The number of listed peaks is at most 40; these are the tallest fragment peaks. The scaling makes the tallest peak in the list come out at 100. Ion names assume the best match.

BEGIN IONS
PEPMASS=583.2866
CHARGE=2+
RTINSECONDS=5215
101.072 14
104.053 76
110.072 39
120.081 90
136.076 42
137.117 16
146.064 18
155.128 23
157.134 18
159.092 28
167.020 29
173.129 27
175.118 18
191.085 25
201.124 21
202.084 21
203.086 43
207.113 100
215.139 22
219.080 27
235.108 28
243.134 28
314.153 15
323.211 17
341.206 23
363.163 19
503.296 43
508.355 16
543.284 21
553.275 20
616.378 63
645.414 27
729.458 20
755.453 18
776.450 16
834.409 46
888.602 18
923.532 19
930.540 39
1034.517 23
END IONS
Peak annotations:
101.072	Q immonium
104.053	M immonium
136.076	Y immonium
137.117	y1-H2O
155.128	y1
159.092	W immonium
191.085	a2
219.080	b2
314.153	b3-H2O
341.206	y2
543.284	y4
834.409	y6
1034.517	y8
Candidates:
  MSIYQAMWK[+8.0142]	0.99
PTMs: a heavy SILAC label on K9
Chemical formula: C47[13C]6H80N10[15N]2O13S2
Precursor mass error: +3.0 ppm
Bond coverage: 6 of 8
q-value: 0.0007
Observed mass: 1164.559 Da
Stretches of unproven order: Y4-Q5, A6-M7

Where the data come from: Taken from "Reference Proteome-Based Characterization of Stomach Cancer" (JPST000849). Biological source: Homo sapiens. Recorded for this sample: strain: SNU-1; material: cells; health: stomach cancer; fraction: fraction 7. Cleaved with trypsin. The instrument in this experiment was Q Exactive; ions were fragmented by HCD.